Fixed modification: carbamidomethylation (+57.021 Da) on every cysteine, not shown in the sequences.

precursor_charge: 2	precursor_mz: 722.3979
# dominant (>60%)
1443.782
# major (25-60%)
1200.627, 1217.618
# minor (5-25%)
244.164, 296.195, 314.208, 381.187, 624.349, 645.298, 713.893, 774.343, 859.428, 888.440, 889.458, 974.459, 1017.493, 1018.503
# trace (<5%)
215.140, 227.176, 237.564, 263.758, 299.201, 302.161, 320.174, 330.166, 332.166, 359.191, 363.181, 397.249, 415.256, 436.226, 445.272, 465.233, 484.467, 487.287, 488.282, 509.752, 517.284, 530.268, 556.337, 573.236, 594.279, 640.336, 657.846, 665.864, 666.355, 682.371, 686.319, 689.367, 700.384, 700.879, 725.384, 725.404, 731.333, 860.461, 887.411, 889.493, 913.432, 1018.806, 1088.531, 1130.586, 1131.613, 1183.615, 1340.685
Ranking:
1) LISIEYTHKDPK, 99%
Elemental formula: C66H106N16O20
Precursor error: +3.0 ppm
From protein: non-specific protein-tyrosine kinase (CCNA_00163, A0A0H3C4L4)
Neutral mass: 1442.781 Da
Specificity: one end was not made by the enzyme
Marked peaks: {"244.164": "y2", "359.191": "y3", "487.287": "y4", "624.349": "y5", "725.384": "y6", "888.440": "y7", "1017.493": "y8", "1130.586": "y9", "1217.618": "y10", "665.864": "y11^2", "227.176": "b2", "314.208": "b3", "556.337": "b5", "1200.627": "b10", "436.226": "y7-NH3^2", "296.195": "b3-H2O", "1183.615": "b10-NH3", "640.336": "b11-H2O^2", "713.893": "prec-NH3^2", "1443.782": "prec", "330.166": "internal-SIE", "381.187": "internal-HKD"}

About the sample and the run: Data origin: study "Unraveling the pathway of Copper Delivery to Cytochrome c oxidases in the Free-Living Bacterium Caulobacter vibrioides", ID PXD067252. The sample is from Caulobacter vibrioides NA1000. Experimental condition: strain: NA1000; material: whole cells. The peptides result from digestion with trypsin. Tandem mass spectra were obtained on timsTOF Pro.